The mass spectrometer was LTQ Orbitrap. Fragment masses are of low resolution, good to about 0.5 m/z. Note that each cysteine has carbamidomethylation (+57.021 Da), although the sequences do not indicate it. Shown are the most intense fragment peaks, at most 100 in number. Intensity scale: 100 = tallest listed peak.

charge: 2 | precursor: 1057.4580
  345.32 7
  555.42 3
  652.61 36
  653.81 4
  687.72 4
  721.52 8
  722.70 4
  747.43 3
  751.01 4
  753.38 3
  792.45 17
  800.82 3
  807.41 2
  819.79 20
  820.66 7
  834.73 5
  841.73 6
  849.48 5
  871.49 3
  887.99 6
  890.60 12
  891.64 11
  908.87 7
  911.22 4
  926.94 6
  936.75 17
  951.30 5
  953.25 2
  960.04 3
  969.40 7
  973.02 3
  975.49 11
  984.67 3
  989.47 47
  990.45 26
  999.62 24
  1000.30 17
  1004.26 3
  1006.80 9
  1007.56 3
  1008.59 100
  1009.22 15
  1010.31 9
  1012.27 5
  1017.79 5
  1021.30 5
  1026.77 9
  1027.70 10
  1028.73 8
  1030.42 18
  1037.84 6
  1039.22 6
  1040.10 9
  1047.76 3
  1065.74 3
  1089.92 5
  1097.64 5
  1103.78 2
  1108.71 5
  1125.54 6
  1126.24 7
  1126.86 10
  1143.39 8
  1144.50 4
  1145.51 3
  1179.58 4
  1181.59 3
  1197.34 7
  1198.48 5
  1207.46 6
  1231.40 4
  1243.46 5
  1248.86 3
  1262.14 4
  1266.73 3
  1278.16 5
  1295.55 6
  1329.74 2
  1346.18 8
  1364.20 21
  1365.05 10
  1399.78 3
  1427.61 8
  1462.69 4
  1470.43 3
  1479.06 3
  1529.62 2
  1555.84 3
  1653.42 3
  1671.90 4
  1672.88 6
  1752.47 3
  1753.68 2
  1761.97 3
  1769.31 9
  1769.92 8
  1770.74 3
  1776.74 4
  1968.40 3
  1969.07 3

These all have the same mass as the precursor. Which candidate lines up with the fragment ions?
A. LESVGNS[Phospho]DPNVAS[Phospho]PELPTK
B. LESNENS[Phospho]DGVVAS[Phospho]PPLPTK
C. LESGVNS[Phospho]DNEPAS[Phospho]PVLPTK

Selected: B, LESNENS[Phospho]DGVVAS[Phospho]PPLPTK. b and y ion matches: 4 for A, 16 for B and 5 for C.

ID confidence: 0.90
Competing matches: LES[Phospho]NENSDGVVAS[Phospho]PPLPTK - 0.05
Annotation, taking the likeliest candidate: y3 at 345.32 | y6 at 652.61 | y7 at 819.79 | y8 at 890.60 | y9 at 989.47 | y13 at 1427.61 | y17++ at 936.75 | b8 at 969.40 | b9 at 1026.77 | b10 at 1125.54 | b12 at 1295.55 | b13 at 1462.69 | b16 at 1769.92 | y7-H3PO4 at 721.52 | y8-H3PO4 at 792.45 | y11-H3PO4 at 1047.76 | y13-H3PO4 at 1329.74 | b8-H3PO4 at 871.49 | b10-H3PO4 at 1027.70 | b10-NH3 at 1108.71 | b11-H3PO4 at 1126.86 | b16-H3PO4 at 1671.90 | a10 at 1097.64 | p-H3PO4++ at 1008.59 | y6 iso1 at 653.81 | y7 iso1 at 820.66 | y9 iso1 at 990.45 | b10-H3PO4 iso1 at 1028.73 | b16 iso1 at 1770.74